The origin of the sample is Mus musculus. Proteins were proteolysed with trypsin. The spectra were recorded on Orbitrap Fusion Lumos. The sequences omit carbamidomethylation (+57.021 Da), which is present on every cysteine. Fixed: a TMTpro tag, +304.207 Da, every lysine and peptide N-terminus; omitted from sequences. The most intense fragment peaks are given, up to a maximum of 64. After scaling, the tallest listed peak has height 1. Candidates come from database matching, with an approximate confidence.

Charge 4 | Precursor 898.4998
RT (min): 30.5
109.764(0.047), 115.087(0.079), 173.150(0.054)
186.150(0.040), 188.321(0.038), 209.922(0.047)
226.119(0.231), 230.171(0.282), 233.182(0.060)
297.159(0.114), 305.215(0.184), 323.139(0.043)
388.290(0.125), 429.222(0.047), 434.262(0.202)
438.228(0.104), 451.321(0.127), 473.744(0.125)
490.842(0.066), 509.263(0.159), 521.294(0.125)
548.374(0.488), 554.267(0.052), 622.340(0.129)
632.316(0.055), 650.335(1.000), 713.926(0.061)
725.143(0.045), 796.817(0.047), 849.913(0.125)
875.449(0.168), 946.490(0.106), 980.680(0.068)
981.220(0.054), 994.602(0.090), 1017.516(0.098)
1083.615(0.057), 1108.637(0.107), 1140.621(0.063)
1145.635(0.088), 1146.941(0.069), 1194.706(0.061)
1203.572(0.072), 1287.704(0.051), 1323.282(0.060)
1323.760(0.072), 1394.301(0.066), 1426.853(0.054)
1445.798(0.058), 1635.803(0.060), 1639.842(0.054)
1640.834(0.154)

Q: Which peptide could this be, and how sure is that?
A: ESEPQAAADATEVKESTEEKPK
Estimated probability: 0.99
Other possibilities: none found

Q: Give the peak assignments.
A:
226.119	internal PQ
297.159	internal PQA
305.215	tag ion
434.262	b_1
451.321	y_1
490.842	y_3++
521.294	b_2
548.374	y_2
622.340	a_3
632.316	b_3-H2O
650.335	b_3
713.926	y_7++
875.449	b_5
946.490	b_6
980.680	y_3
981.220	y_19+++
994.602	y_9++
1017.516	b_7
1108.637	y_11++
1194.706	y_13++
1203.572	b_9
1287.704	y_15++
1426.853	y_7

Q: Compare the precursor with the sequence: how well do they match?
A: The mass error is +6.4 ppm, as the calculated m/z is 898.4940.

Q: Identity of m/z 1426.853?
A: m/z 1426.853 is labelled y_7, which refers to the last 7 residues (STEEKPK), charge 1+.

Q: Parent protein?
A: Brain acid soluble protein 1 (Basp1, Q91XV3), residues 39 to 60.

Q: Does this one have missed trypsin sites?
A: Missed cleavage count: 1; located after K14.